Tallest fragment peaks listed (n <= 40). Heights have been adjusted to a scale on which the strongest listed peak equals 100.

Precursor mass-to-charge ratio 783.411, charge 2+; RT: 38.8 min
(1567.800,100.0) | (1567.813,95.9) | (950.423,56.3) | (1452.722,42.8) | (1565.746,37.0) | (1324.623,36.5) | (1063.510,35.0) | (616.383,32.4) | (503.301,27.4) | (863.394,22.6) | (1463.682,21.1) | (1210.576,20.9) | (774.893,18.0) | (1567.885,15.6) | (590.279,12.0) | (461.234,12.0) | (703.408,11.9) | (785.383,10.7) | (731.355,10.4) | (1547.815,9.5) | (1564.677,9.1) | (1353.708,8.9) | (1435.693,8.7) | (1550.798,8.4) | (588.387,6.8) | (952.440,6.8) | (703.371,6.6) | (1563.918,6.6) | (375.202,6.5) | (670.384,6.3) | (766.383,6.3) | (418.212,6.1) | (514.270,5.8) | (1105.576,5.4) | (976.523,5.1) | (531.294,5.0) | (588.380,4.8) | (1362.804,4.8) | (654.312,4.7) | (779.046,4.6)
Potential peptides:
* LKNFISC[+57.0215]IENEAK, probability 99%
Modified residues: carbamidomethylation on C7
Chemical formula: C68H112N18O22S
Monoisotopic mass: 1564.7919 Da
Measured neutral mass: 1564.807 Da
Order not shown by the fragments: N10-K13
Annotation: y(8) = 950.423 | y(12) = 1452.722 | y(11) = 1324.623 | y(9) = 1063.510 | b(5) = 616.383 | b(4) = 503.301 | y(7) = 863.394 | y(10) = 1210.576 | p-NH3^2+ = 774.893 | y(5) = 590.279 | y(4) = 461.234 | b(6) = 703.408 | y(12)-NH3 = 1435.693 | a(5) = 588.387 | y(6) = 703.371 | internal NFI = 375.202 | b(9) = 1105.576 | b(8) = 976.523 | y(11)-NH3^2+ = 654.312

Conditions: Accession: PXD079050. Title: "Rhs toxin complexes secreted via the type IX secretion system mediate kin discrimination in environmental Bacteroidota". Derived from Chryseobacterium nematophagum. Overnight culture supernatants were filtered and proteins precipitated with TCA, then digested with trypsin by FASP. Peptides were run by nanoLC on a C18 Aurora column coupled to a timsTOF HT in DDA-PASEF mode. Conditions of this sample: material: culture supernatant (secreted proteins); time: overnight culture; extract: TCA precipitation. The peptides result from digestion with trypsin. Mass spectrometer used: timsTOF HT.